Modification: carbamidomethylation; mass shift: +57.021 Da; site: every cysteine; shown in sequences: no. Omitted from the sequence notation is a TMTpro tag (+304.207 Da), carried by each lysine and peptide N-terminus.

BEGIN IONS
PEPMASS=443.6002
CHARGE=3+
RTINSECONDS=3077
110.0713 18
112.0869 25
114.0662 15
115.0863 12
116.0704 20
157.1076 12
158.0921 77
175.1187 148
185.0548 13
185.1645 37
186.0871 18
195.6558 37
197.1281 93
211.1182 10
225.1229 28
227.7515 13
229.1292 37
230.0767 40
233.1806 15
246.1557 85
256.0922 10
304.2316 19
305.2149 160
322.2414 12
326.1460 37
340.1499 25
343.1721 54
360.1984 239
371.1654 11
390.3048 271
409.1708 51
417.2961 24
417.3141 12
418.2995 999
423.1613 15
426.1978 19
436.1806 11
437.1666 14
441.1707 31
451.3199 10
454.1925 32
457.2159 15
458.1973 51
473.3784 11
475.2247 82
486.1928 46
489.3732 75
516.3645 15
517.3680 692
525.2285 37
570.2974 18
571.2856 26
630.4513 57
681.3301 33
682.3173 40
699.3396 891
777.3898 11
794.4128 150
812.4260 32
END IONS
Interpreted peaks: none made
Assignment: unassigned

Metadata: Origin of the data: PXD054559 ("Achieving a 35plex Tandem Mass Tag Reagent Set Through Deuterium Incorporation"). Species of origin: Homo sapiens. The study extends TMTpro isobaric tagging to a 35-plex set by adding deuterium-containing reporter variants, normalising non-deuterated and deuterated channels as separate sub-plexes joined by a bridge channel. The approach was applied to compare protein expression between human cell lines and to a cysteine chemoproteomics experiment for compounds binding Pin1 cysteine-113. Sample details: material: cells. Peptides were produced with trypsin as the protease. Fragmentation type: HCD.